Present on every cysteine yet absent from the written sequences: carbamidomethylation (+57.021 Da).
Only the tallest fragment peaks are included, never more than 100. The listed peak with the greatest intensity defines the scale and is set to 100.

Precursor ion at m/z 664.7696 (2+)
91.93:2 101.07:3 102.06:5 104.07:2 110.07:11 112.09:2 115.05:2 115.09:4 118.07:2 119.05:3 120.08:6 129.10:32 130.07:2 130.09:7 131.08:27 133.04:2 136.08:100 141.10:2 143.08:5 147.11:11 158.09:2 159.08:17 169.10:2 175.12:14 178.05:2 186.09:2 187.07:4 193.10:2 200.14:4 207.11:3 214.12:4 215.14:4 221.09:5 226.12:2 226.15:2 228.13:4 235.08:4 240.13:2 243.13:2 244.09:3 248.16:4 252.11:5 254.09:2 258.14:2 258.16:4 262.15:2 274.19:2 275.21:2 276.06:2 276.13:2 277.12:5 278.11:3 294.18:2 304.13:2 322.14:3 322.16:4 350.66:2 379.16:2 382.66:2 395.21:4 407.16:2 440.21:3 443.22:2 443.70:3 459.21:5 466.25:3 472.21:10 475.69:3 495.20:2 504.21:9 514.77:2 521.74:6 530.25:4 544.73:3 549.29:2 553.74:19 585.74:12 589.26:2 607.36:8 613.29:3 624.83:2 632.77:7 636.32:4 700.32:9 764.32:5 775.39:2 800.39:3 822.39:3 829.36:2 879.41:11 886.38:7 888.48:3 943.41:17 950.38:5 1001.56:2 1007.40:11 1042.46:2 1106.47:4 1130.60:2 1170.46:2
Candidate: SAYGGESM(ox)AHM(ox)R
Confidence in the match: secure
Could also be: none in contention
Modified residues: oxidation on M8 and oxidation on M11 | Calculated mass: 1327.5285 Da | Intensity explained: 58% | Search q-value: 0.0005 | Order taken from the database: S1-A2, G5-E6, S7-M8
Interpreted peaks: 102.06: E immonium | 110.07: H immonium | 112.09: R-NH3 immonium | 115.05: internal GG | 131.08: a2 | 136.08: Y immonium | 158.09: y1-NH3 | 159.08: b2 | 175.12: y1 | 187.07: internal GE | 193.10: internal YG-CO | 221.09: internal YG | 244.09: internal GGE | 258.16: y2-CH4SO | 278.11: internal YGG | 304.13: b3-H2O | 322.14: b3 | 322.16: y2 | 350.66: y6-CH4SO^2 | 379.16: b4 | 382.66: y6^2 | 395.21: y3-CH4SO | 407.16: internal YGGE | 443.70: y8-CH4SO^2 | 459.21: y3 | 466.25: y4-CH4SO | 475.69: y8^2 | 530.25: y4 | 553.74: y10-CH4SO^2 | 585.74: y10^2 | 613.29: y5-CH4SO | 632.77: precursor-CH4SO^2 | 700.32: y6-CH4SO | 764.32: y6 | 886.38: y8-CH4SO | 943.41: y9-CH4SO | 950.38: y8 | 1106.47: y10-CH4SO | 1170.46: y10

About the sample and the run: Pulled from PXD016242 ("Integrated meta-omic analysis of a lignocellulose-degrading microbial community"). Digested with trypsin. MS instrument: Q Exactive | fragmentation: HCD.